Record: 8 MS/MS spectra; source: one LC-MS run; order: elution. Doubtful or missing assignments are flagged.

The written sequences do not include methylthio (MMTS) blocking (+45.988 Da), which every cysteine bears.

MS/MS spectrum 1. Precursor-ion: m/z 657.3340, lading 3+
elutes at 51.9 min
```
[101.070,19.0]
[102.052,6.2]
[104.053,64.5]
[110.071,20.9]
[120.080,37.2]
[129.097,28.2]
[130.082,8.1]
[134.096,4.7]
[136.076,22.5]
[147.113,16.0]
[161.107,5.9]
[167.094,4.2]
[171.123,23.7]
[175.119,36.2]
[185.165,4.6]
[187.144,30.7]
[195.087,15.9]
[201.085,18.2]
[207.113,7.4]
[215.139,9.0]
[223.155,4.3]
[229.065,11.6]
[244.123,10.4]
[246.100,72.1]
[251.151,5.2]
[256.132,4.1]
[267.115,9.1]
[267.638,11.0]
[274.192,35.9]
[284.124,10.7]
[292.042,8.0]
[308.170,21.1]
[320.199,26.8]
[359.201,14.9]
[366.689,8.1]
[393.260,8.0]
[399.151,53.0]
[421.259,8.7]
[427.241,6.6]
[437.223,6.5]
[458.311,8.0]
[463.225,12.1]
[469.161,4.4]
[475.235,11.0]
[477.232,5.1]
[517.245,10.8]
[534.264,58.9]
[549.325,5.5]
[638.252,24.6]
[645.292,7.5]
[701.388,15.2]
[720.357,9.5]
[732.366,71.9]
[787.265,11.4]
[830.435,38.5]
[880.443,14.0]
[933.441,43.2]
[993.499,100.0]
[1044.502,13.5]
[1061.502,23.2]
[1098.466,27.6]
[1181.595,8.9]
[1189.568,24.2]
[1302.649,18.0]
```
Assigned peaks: 175.119 y(1)+ +R, 534.264 y(4)+ +PFD, 267.638 y(4)++, 732.366 y(6)+ +PT, 366.689 y(6)++, 933.441 y(9)+ +GGS, 1061.502 y(10)+ +Q, 1189.568 y(11)+ +Q, 1302.649 y(12)+ +L, 720.357 y(13)++ +H, 517.245 y(4)-NH3+, 229.065 b(2)-NH3+, 308.170 internal LGH, 421.259 internal ILGH, 101.070 immonium Q, 104.053 immonium M, 110.071 immonium H, 120.080 immonium F
Top hit: MNILGHLQQGGSPTPFDR picked at isotope +2 (90%)
PTMs: none
Order not shown by the fragments: M1-G5, G10-S12, P13-T14, P15-D17

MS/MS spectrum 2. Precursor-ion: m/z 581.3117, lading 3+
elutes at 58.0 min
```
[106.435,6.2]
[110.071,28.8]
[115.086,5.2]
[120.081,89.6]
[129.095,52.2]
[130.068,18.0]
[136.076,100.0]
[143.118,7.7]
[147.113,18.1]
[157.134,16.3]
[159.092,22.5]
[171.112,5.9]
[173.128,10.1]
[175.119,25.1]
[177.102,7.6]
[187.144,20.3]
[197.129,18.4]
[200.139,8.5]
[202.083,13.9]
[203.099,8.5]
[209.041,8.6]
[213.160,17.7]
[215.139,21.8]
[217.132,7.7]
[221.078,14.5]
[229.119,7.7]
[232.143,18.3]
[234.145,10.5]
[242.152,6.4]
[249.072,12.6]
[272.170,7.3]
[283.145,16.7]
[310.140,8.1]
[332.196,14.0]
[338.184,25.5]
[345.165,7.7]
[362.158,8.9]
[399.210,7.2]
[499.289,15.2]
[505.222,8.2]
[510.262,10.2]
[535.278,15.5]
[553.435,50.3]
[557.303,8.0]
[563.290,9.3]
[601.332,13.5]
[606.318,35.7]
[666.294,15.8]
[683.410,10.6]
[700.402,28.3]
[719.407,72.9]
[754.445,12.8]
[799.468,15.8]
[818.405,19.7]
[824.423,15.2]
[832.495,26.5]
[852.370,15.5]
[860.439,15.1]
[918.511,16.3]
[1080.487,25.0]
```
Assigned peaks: 147.113 y(1)+ +K, 234.145 y(2)+ +S, 510.262 y(4)+ +FE, 824.423 y(7)+ +SNL, 499.289 b(4)+, 683.410 b(6)+ +IA, 754.445 b(7)+ +A, 606.318 y(5)-NH3+, 120.081 immonium F, 136.076 immonium Y
Top hit: KEQLIAAYSNLFESK picked at isotope +1 (80%)

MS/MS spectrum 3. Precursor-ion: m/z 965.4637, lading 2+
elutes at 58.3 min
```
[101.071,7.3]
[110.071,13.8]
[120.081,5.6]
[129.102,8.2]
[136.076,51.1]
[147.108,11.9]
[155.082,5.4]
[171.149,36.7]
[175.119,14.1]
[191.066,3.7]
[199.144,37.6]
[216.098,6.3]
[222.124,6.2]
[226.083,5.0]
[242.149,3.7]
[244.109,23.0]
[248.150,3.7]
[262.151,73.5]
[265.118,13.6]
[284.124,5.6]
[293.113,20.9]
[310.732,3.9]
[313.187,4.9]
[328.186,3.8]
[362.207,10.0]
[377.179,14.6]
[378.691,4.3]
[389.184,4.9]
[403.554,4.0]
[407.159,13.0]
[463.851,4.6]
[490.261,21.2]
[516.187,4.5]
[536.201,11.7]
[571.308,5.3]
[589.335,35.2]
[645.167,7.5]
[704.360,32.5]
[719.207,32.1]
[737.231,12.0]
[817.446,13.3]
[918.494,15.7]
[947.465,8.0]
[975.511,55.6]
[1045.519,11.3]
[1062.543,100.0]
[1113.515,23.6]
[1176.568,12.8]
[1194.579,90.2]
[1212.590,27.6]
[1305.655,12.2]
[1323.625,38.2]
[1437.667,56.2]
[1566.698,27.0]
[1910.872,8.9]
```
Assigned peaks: 175.119 y(1)+ +R, 262.151 y(2)+ +S, 377.179 y(3)+ +D, 490.261 y(4)+ +L, 589.335 y(5)+ +V, 704.360 y(6)+ +D, 817.446 y(7)+ +I, 918.494 y(8)+ +T, 975.511 y(9)+ +G, 1062.543 y(10)+ +S, 1437.667 y(13)+ +N[Deamidated]EM, 1566.698 y(14)+ +E, 199.144 b(2)+ +VV, 362.207 b(3)+ +Y, 1045.519 y(10)-NH3+, 1176.568 y(11)-NH3+, 171.149 a(2)+, 265.118 internal YE-CO, 293.113 internal YE, 328.186 internal IDV, 136.076 immonium Y
Top hit: VVYEN[Deamidated]EMSGTIDVLDSR picked at isotope +2 (85%)
PTMs: deamidation on N5
Protein: Zona pellucida sperm-binding protein 4 (ZP4, A0AAD8G097)
Order not shown by the fragments: N5-M7

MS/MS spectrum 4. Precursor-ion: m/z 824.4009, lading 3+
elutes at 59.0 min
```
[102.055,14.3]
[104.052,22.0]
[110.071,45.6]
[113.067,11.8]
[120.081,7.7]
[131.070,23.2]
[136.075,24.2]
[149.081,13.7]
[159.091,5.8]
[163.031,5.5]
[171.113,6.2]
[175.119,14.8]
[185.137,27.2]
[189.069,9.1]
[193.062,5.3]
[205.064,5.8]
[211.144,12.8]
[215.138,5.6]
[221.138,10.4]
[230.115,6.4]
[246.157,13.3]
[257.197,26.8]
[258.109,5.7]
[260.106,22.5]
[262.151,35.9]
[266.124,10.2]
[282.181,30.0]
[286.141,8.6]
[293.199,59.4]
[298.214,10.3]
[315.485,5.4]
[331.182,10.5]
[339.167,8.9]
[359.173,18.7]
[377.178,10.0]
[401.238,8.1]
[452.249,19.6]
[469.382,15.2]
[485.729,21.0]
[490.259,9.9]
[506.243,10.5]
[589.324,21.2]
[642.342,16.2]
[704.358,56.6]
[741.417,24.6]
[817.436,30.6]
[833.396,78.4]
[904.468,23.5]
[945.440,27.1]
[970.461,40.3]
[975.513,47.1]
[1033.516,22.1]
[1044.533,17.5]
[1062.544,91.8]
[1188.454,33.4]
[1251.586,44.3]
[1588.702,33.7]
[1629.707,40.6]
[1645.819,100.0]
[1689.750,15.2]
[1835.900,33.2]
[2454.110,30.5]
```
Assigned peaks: 175.119 y(1)+ +R, 262.151 y(2)+ +S, 377.178 y(3)+ +D, 490.259 y(4)+ +L, 589.324 y(5)+ +V, 704.358 y(6)+ +D, 817.436 y(7)+ +I, 975.513 y(9)+ +GT, 1062.544 y(10)+ +S, 642.342 b(6)+, 741.417 b(7)+ +V, 904.468 b(8)+ +Y, 1033.516 b(9)+ +E, 359.173 y(3)-H2O+, 1044.533 y(10)-H2O+, 102.055 immonium E, 104.052 immonium M, 136.075 immonium Y
Top hit: LADDKVVYENEMSGTIDVLDSR picked at isotope +2 (98%)
PTMs: none
Protein: Zona pellucida sperm-binding protein 4 (ZP4, A0AAD8G097)
Order not shown by the fragments: L1-V6, N10-M12, G14-T15

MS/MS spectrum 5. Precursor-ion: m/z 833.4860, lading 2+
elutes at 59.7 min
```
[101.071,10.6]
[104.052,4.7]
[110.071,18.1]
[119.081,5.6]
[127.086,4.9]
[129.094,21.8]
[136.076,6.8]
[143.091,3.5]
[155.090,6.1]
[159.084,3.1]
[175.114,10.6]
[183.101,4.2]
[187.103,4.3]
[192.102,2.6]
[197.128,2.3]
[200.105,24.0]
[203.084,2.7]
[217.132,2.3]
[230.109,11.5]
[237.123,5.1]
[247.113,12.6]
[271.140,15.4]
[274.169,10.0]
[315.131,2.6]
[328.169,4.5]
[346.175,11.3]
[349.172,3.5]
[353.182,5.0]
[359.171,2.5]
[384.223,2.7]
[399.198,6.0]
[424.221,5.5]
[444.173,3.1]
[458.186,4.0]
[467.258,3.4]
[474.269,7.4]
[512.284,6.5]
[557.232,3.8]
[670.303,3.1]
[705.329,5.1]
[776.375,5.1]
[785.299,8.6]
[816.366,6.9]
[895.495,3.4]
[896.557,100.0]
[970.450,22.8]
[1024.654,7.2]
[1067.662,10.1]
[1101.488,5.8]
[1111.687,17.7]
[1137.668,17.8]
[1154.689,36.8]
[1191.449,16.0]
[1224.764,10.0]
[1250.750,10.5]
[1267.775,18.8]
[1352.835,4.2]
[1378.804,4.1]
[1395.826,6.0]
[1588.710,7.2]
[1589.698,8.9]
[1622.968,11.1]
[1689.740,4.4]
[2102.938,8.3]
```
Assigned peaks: 474.269 y(4)+, 896.557 y(8)+, 1067.662 y(9)+ +K[Carbamyl], 1154.689 y(10)+ +S, 1267.775 y(11)+ +L, 1395.826 y(12)+ +Q, 200.105 b(3)+ +GAA, 271.140 b(4)+ +A, 399.198 b(5)+ +Q, 512.284 b(6)+ +L, 1137.668 y(10)-NH3+, 1250.750 y(11)-NH3+, 1378.804 y(12)-NH3+, 101.071 a(2)+, 384.223 internal AAQL
Top hit: GAAAQLSK[Carbamyl]PLLVAEVR (40%)

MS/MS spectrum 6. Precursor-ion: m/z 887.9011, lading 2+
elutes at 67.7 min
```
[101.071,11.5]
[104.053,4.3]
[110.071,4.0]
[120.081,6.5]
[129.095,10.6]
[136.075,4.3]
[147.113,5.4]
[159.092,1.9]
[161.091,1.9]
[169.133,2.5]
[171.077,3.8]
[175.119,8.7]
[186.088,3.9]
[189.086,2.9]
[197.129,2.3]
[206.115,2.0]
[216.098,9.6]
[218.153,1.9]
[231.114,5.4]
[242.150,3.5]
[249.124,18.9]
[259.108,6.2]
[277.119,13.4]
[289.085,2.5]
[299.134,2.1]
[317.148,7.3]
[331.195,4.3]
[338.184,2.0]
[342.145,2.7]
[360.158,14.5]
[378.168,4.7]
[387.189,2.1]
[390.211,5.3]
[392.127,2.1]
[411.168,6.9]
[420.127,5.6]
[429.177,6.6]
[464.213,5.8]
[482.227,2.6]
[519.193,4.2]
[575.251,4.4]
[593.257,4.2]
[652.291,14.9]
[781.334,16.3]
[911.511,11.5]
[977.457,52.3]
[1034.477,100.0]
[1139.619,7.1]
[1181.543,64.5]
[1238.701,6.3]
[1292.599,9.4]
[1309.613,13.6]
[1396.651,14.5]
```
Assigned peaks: 175.119 y(1)+ +R, 390.211 y(3)+ +NT, 652.291 y(5)+ +CL, 781.334 y(6)+ +E, 977.457 y(8)+ +PV, 1034.477 y(9)+ +G, 1181.543 y(10)+ +F, 1309.613 y(11)+ +Q, 1396.651 y(12)+ +S, 277.119 b(2)+ +EF, 378.168 b(3)+ +T, 593.257 b(5)+ +SQ, 259.108 b(2)-H2O+, 360.158 b(3)-H2O+, 575.251 b(5)-H2O+, 249.124 a(2)+, 161.091 internal TS-CO, 169.133 internal PV-CO, 171.077 internal TS-H2O, 189.086 internal TS, 197.129 internal PV, 216.098 internal SQ, 299.134 internal TSQ-H2O, 317.148 internal TSQ, 464.213 internal FTSQ, 101.071 immonium Q, 120.081 immonium F
Top hit: EFTSQFGPVECLNTR picked at isotope +1 (99%)
PTMs: only the fixed ones
Order not shown by the fragments: E1-F2, P8-V9, C11-L12, N13-T14

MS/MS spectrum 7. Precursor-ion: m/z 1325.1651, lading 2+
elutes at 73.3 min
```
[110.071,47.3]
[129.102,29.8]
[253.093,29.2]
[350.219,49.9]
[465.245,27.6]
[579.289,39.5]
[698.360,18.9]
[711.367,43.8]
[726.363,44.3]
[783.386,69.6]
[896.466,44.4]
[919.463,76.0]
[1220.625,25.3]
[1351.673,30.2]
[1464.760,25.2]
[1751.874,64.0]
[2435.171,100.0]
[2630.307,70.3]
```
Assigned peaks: 711.367 y(6)+, 919.463 y(8)+ +HA, 1220.625 y(11)+ +TTV, 1351.673 y(12)+ +M, 1464.760 y(13)+ +L, 1751.874 y(16)+ +SEA, 2435.171 y(22)+, 350.219 b(3)+ +VIH, 465.245 b(4)+ +D, 579.289 b(5)+ +N, 726.363 b(6)+ +F, 783.386 b(7)+ +G, 896.466 b(8)+ +I, 129.102 y(1)-H2O+, 698.360 a(6)+, 253.093 internal HD, 110.071 immonium H
Top hit: VIHDNFGISEALMTTVHAYTATQK picked at isotope +2 (99%)
PTMs: none
Protein: Glyceraldehyde-3-phosphate dehydrogenase (gapdh-2, A0AAD8CQR7)
Order not shown by the fragments: V1-I2, S9-A11, T14-V16, H17-A18, Y19-K24

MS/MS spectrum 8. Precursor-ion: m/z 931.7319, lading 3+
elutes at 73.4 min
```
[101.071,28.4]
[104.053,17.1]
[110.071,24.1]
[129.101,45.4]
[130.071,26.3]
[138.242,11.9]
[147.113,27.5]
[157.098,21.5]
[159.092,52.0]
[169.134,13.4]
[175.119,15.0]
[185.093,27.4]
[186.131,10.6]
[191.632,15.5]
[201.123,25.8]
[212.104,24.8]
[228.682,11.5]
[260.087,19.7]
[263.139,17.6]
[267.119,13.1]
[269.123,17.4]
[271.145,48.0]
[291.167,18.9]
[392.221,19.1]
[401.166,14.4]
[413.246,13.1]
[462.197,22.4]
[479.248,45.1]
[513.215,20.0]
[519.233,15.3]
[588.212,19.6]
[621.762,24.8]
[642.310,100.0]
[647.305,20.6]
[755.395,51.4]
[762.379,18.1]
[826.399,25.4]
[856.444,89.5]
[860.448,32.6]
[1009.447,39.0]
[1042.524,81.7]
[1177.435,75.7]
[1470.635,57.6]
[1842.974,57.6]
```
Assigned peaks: 147.113 y(1)+ +K, 291.167 y(3)+ +SG, 479.248 y(5)+ +ST, 642.310 y(6)+ +Y, 755.395 y(7)+ +I, 856.444 y(8)+ +T, 1042.524 y(9)+ +W, 185.093 b(2)+ +SP, 462.197 b(4)+ +NY, 621.762 b(11)++, 1470.635 b(13)+ +LD, 129.101 y(1)-H2O+, 157.098 a(2)+, 212.104 internal PN, 269.123 internal PGN, 104.053 immonium M, 110.071 immonium H, 159.092 immonium W
Top hit: SPNYPDHYPGNLDCMWTIYSTSGK picked at isotope +1 (99%)
PTMs: only the fixed ones
Order not shown by the fragments: S1-P2, N3-Y4, P5-N11, L12-D13, C14-M15, S20-T21, S22-G23

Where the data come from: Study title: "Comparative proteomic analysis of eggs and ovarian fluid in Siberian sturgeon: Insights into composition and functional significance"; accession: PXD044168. Sample species: Acipenser baerii. Protein cleavage by trypsin. Instrument for these spectra: Orbitrap Exploris 480.